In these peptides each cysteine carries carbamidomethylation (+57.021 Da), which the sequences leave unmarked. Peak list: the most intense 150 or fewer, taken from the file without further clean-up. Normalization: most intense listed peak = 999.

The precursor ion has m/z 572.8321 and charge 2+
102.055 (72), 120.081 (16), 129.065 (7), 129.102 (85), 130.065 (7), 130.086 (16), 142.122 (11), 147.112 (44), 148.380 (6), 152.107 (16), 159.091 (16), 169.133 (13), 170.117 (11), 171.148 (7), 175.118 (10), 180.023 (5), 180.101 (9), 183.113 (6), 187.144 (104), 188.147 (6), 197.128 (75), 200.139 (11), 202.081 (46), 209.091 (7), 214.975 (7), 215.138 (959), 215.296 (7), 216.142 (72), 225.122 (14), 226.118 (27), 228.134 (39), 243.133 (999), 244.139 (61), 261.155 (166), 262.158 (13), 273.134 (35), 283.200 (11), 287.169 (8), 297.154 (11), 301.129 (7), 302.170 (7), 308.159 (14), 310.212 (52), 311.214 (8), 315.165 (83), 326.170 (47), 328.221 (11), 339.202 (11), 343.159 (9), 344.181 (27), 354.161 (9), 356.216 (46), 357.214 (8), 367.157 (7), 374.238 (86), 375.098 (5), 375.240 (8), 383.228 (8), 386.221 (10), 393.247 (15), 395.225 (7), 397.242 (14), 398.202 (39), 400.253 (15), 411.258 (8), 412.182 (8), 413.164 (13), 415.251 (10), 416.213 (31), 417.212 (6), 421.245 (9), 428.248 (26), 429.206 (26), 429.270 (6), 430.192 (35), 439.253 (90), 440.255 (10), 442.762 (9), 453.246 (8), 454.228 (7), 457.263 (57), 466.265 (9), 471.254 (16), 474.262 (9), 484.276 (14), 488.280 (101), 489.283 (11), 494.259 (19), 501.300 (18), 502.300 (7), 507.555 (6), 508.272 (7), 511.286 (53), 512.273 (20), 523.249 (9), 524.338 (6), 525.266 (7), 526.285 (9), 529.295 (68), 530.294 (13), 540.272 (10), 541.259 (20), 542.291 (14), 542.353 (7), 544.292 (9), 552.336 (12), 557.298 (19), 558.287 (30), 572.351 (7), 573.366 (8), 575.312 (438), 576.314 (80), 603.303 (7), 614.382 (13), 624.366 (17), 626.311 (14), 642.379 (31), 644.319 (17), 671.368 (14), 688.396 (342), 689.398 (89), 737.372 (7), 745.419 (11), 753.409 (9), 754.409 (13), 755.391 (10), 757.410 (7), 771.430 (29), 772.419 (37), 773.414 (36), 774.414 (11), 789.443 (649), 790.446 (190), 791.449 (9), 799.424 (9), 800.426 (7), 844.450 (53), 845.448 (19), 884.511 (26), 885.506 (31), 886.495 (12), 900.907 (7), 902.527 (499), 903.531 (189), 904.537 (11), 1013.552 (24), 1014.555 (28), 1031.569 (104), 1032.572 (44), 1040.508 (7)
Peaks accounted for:
m/z 147.11: y1
m/z 261.16: y2
m/z 374.24: y3
m/z 488.28: y4
m/z 575.31: y5
m/z 688.40: y6
m/z 789.44: y7
m/z 395.23: y7++
m/z 902.53: y8
m/z 1031.57: y9
m/z 243.13: b2
m/z 356.22: b3
m/z 457.26: b4
m/z 884.51: b8
m/z 129.10: y1-H2O
m/z 130.09: y1-NH3
m/z 357.21: y3-NH3
m/z 471.25: y4-NH3
m/z 557.30: y5-H2O
m/z 558.29: y5-NH3
m/z 671.37: y6-NH3
m/z 772.42: y7-NH3
m/z 386.22: y7-H2O++
m/z 885.51: y8-NH3
m/z 442.76: y8-H2O++
m/z 1013.55: y9-H2O
m/z 225.12: b2-H2O
m/z 439.25: b4-H2O
m/z 552.34: b5-H2O
m/z 753.41: b7-H2O
m/z 215.14: a2
m/z 328.22: a3
m/z 429.27: a4
m/z 200.14: NL-CO internal
m/z 202.08: SN internal
m/z 228.13: NL internal
m/z 297.15: ISN-H2O internal
m/z 302.17: TIS internal
m/z 315.17: ISN internal
m/z 326.17: EIT-H2O internal
m/z 344.18: EIT internal
m/z 415.25: ITIS internal
m/z 416.21: TISN internal
m/z 428.25: ISNL internal
m/z 429.21: SNLN internal
m/z 102.06: immonium E
m/z 216.14: a2 isotope
m/z 244.14: b2 isotope
m/z 262.16: y2 isotope
m/z 375.24: y3 isotope
m/z 417.21: TISN internal isotope
m/z 440.26: b4-H2O isotope
m/z 489.28: y4 isotope
m/z 576.31: y5 isotope
m/z 689.40: y6 isotope
m/z 790.45: y7 isotope
m/z 791.45: y7 2nd isotope
m/z 903.53: y8 isotope
m/z 904.54: y8 2nd isotope
m/z 1014.56: y9-H2O isotope
m/z 1032.57: y9 isotope
Peptide call: LEITISNLNK (confidence 99%)
Theoretical neutral mass: 1143.6499 Da
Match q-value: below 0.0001
From protein: Major antigen-like (LOC116302485, A0A6P8ILG1)
Location: 1205-1214
Residues the ladder does not order: none

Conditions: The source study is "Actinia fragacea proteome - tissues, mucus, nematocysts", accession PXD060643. Source organism: Actinia fragacea. Sample conditions: material: nematocysts; extract: SDT buffer protein extract, trypsin digest. The peptides result from digestion with trypsin. The measurements were made on Q Exactive HF.